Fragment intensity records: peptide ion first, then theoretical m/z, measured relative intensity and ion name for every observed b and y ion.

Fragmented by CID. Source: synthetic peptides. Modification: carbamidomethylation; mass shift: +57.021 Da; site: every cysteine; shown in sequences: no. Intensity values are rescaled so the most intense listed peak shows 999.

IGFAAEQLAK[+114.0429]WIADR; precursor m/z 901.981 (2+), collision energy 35
290.15	60	y2
318.18	10	b3
361.18	320	y3
389.22	30	b4
460.26	30	b5
474.27	280	y4
487.26	10	y7^2
543.81	30	y8^2
572.31	20	b10^2
589.30	70	b6
607.84	10	y9^2
660.35	999	y5
672.36	40	y10^2
707.88	80	y11^2
717.36	140	b7
721.89	10	b12^2
743.39	90	y12^2
757.41	30	b13^2
814.93	20	b14^2
816.93	150	y13^2
830.44	270	b8
845.44	779	y14^2
973.52	759	y7
1086.61	390	y8
1143.62	450	b10
1214.66	340	y9
1329.69	160	b11
1343.71	260	y10
1414.74	140	y11
1442.78	340	b12
1485.78	20	y12
1513.82	150	b13
1628.84	90	b14

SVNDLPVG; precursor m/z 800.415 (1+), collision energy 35
272.16	190	y3
301.15	20	b3
385.24	40	y4
416.18	100	b4
500.27	10	y5
529.26	999	b5
614.31	40	y6
626.31	40	b6
725.38	260	b7

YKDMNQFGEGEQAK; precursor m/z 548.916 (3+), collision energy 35
218.15	20	y2
266.64	10	y5^2
292.17	70	b2
326.64	20	b5^2
331.16	40	y6^2
346.21	40	y3
359.67	90	y7^2
390.67	170	b6^2
407.19	40	b3
433.21	280	y8^2
464.21	270	b7^2
475.25	100	y4
492.72	120	b8^2
497.24	70	y9^2
532.27	589	y5
538.23	190	b4
554.26	10	y10^2
557.24	30	b9^2
585.75	50	b10^2
619.78	20	y11^2
650.27	30	b11^2
652.28	70	b5
661.32	220	y6
677.29	160	y12^2
714.30	20	b12^2
718.34	999	y7
741.34	90	y13^2
749.82	90	b13^2
780.33	170	b6
865.41	210	y8
927.40	60	b7
984.42	20	b8

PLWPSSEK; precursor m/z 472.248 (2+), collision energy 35
147.11	40	y1
211.14	280	b2
225.61	10	y4^2
276.16	10	y2
363.19	20	y3
367.18	50	y6^2
397.22	270	b3
423.72	30	y7^2
450.22	170	y4
494.28	20	b4
547.27	719	y5
581.31	30	b5
668.34	20	b6
733.35	999	y6
797.38	80	b7
846.44	100	y7

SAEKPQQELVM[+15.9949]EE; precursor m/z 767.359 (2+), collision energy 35
277.10	140	y2
288.12	100	b3
321.17	10	b6^2
385.20	30	b7^2
416.21	80	b4
424.14	450	y3
449.72	10	b8^2
506.26	569	b9^2
513.27	20	b5
523.21	200	y4
555.79	140	b10^2
623.80	80	y10^2
629.31	210	b11^2
636.29	160	y5
641.33	60	b6
688.32	200	y11^2
693.83	440	b12^2
723.84	100	y12^2
893.39	50	y7
898.43	80	b8
1011.51	380	b9
1021.45	10	y8
1110.58	999	b10
1118.50	260	y9
1246.60	30	y10
1257.61	240	b11

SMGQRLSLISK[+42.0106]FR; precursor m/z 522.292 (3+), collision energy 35
219.08	80	b2
290.17	70	y4^2
322.19	190	y2
337.18	10	b6^2
346.71	170	y5^2
380.69	40	b7^2
403.25	50	y6^2
437.23	250	b8^2
446.77	20	y7^2
492.29	160	y3
493.78	470	b9^2
503.31	30	y8^2
537.29	90	b10^2
560.26	10	b5
579.32	689	y4
581.36	40	y9^2
622.34	170	b11^2
645.39	40	y10^2
673.90	999	y11^2
692.41	270	y5
695.88	40	b12^2
739.42	20	y12^2
760.38	50	b7
805.49	50	y6
873.46	180	b8
892.53	30	y7
986.55	40	b9

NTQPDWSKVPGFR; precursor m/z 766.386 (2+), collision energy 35
344.16	60	b3
379.21	10	y3
441.21	10	b4
476.26	979	y4
488.77	50	y8^2
546.29	30	y9^2
556.24	30	b5
575.33	190	y5
594.81	460	y10^2
658.84	80	y11^2
703.42	100	y6
709.36	130	y12^2
742.32	50	b6
790.46	170	y7
829.35	30	b7
957.44	60	b8
976.54	220	y8
1056.51	470	b9
1091.56	30	y9
1188.62	999	y10
1316.67	30	y11
1357.65	20	b12

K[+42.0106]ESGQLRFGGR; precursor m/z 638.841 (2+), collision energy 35
232.14	10	y2
286.64	10	b5^2
289.16	60	y3
300.16	100	b2
353.21	10	y6^2
387.19	60	b3
417.24	20	y7^2
436.23	250	y4
445.75	70	y8^2
489.27	999	y9^2
523.27	20	b9^2
551.79	10	b10^2
553.79	40	y10^2
572.27	40	b5
592.33	30	y5
685.35	20	b6
705.42	30	y6
841.45	140	b7
890.50	10	y8
977.53	20	y9
988.52	30	b8
1045.54	30	b9
1102.56	140	b10